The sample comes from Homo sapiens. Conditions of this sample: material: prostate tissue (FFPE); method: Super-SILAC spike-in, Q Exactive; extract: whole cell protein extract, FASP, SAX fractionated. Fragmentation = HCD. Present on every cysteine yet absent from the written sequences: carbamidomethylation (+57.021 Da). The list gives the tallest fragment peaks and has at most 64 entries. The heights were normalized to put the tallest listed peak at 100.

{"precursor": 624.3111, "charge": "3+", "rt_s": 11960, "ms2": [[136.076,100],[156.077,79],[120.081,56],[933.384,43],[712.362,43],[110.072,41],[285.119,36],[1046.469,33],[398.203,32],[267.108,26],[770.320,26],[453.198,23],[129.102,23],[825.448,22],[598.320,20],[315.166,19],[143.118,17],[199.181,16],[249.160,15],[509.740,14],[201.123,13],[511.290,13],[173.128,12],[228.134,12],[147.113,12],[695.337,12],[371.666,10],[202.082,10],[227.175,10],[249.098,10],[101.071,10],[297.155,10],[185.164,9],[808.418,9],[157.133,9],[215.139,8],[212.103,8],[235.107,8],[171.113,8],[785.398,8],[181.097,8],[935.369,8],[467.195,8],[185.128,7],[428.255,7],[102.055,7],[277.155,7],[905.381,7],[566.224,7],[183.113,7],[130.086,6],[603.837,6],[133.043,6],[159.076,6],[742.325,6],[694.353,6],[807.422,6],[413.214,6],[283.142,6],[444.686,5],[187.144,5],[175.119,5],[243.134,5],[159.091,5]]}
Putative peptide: ANDHQGFYLLNSIIEH
Reliability: very strong
Chemical formula: C84H123N23O26 | Calculated mass: 1869.9010 Da | Error: +5.6 ppm | Matched intensity: 74% | Cleavages seen: 9 of 15 | Protein: Exportin-2 (CSE1L, P55060) | Taxon: Homo sapiens | Neutral mass: 1869.911 Da | Residues the ladder does not order: A1-F7
Ion assignments: 101.071 immonium Q, 102.055 immonium E, 110.072 immonium H, 120.081 immonium F, 136.076 immonium Y, 156.077 y1, 173.128 int(SI-CO), 183.113 int(SI-H2O), 199.181 int(LL-CO), 201.123 int(SI), 202.082 int(NS), 215.139 int(IE-CO), 227.175 int(LL), 228.134 int(LN), 243.134 int(IE), 249.160 int(YL-CO), 267.108 y2-H2O, 277.155 int(YL), 285.119 y2, 297.155 int(LNS-H2O), 315.166 int(LNS), 398.203 y3, 467.195 b8++, 511.290 y4, 598.320 y5, 694.353 y6-H2O, 695.337 y6-NH3, 712.362 y6, 742.325 a7, 770.320 b7, 808.418 y7-NH3, 825.448 y7, 933.384 b8, 1046.469 b9